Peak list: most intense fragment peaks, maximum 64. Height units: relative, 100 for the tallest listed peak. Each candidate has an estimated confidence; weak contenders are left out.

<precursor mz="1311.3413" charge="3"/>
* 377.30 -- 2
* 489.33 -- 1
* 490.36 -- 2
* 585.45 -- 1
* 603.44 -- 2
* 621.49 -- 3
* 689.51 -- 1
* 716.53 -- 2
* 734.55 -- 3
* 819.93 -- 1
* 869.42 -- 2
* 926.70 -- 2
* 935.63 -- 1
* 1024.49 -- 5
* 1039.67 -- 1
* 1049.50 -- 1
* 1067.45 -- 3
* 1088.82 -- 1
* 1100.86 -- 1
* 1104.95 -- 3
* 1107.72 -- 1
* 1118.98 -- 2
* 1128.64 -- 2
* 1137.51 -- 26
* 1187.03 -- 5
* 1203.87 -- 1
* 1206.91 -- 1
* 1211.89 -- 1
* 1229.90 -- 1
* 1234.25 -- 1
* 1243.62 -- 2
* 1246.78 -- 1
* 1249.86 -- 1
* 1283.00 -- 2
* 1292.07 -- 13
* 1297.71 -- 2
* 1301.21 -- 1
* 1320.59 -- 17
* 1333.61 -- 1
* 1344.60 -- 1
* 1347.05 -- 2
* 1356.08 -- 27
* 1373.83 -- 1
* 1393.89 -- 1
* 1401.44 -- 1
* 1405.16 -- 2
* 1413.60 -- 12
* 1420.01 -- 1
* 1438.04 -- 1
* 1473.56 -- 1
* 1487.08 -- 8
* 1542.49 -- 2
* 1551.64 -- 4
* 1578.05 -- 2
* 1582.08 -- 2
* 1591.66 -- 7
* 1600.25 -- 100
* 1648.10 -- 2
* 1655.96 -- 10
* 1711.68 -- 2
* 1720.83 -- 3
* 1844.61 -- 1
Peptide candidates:
#1 LMTFQLPEFDAGPLVPEPVIVYNQEITNRPSFNR	confident, 99%
Modifications: none; Elemental formula: C180H275N45O52S; Precursor error: +1.1 ppm; Share of listed intensity explained: 75%; Bond coverage: 12 of 33; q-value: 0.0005; Taxon: Pogona vitticeps; Stretches of unproven order: L1-Q5, P16-E17, P18-R34
Fragment matches:
* 377.30 -- 2 <unknown>
* 489.33 -- 1 <unknown>
* 490.36 -- 2 <unknown>
* 585.45 -- 1 <unknown>
* 603.44 -- 2 <unknown>
* 621.49 -- 3 <b5>
* 689.51 -- 1 <unknown>
* 716.53 -- 2 <unknown>
* 734.55 -- 3 <b6>
* 819.93 -- 1 <unknown>
* 869.42 -- 2 <unknown>
* 926.70 -- 2 <unknown>
* 935.63 -- 1 <unknown>
* 1024.49 -- 5 <y17^2+>
* 1039.67 -- 1 <unknown>
* 1049.50 -- 1 <unknown>
* 1067.45 -- 3 <unknown>
* 1088.82 -- 1 <unknown>
* 1100.86 -- 1 <unknown>
* 1104.95 -- 3 <unknown>
* 1107.72 -- 1 <unknown>
* 1118.98 -- 2 <unknown>
* 1128.64 -- 2 <unknown>
* 1137.51 -- 26 <y19^2+>
* 1187.03 -- 5 <y20^2+>
* 1203.87 -- 1 <unknown>
* 1206.91 -- 1 <unknown>
* 1211.89 -- 1 <unknown>
* 1229.90 -- 1 <unknown>
* 1234.25 -- 1 <unknown>
* 1243.62 -- 2 <y21^2+>
* 1246.78 -- 1 <unknown>
* 1249.86 -- 1 <unknown>
* 1283.00 -- 2 <unknown>
* 1292.07 -- 13 <y22^2+>
* 1297.71 -- 2 <unknown>
* 1301.21 -- 1 <unknown>
* 1320.59 -- 17 <y23^2+>
* 1333.61 -- 1 <unknown>
* 1344.60 -- 1 <unknown>
* 1347.05 -- 2 <y24-18^2+>
* 1356.08 -- 27 <y24^2+>
* 1373.83 -- 1 <unknown>
* 1393.89 -- 1 <unknown>
* 1401.44 -- 1 <unknown>
* 1405.16 -- 2 <unknown>
* 1413.60 -- 12 <y25^2+>
* 1420.01 -- 1 <unknown>
* 1438.04 -- 1 <unknown>
* 1473.56 -- 1 <unknown>
* 1487.08 -- 8 <y26^2+>
* 1542.49 -- 2 <unknown>
* 1551.64 -- 4 <y27^2+>
* 1578.05 -- 2 <unknown>
* 1582.08 -- 2 <unknown>
* 1591.66 -- 7 <unknown>
* 1600.25 -- 100 <y28^2+>
* 1648.10 -- 2 <unknown>
* 1655.96 -- 10 <y29^2+>
* 1711.68 -- 2 <unknown>
* 1720.83 -- 3 <unknown>
* 1844.61 -- 1 <unknown>

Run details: Sample source (organism): Pogona vitticeps. The proteins were cleaved with trypsin. The data come from Orbitrap Fusion Lumos. Fragment masses are of low resolution, good to about 0.5 m/z.